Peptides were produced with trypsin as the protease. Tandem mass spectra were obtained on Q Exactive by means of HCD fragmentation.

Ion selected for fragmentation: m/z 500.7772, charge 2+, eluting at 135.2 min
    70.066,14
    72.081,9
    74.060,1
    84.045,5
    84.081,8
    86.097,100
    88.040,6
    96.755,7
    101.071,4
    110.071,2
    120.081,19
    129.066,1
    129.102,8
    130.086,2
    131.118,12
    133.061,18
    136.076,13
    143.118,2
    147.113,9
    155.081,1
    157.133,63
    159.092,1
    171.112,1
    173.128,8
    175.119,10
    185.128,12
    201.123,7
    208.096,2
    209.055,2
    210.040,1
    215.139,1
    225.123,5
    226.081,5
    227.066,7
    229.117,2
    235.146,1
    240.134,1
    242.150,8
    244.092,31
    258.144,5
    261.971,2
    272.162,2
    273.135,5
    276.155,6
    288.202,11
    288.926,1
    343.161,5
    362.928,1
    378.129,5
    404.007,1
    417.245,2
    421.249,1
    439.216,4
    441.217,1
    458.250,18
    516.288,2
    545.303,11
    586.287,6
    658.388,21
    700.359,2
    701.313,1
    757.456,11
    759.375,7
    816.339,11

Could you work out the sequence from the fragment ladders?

Neutral mass 999.540 Da (precursor m/z 500.7772, 2+).

Here is the y series, read from the C-terminus and starting from water plus a proton (19.018):
y1 175.119: +156.101 = R
y2 288.202: +113.083 = L/I
y3 417.245: +129.043 = E
y4 545.303: +128.058 = Q
y5 658.388: +113.085 = L/I
y6 757.456: +99.068 = V
From the final y ion to the whole peptide (MH+): 243.09 = a gap, perhaps D + Q, or E + N, or G + W

Starting from a proton (1.007), the b series reads from the N-terminus:
b2 244.092: +243.085 = a gap, perhaps D + Q, or E + N, or G + W
b3 343.161: +99.069 = V

Sequence with mass gaps: (243.085 Da)VLQELR. Any L could be I.

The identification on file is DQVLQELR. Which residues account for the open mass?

The gap of 243.085 is DQ, calculated 243.086.
Whole peptide: calculated 999.535 Da, measured 999.540.

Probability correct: 99%
Assigned peaks:
72.081 imm. V
84.045 imm. E-H2O
86.097 imm. L/I
88.040 a1
101.071 imm. Q
175.119 y1
226.081 b2-H2O
227.066 b2-NH3
242.150 internal-LQ
244.092 b2
288.202 y2
343.161 b3
417.245 y3
439.216 b4-NH3
545.303 y4
658.388 y5
757.456 y6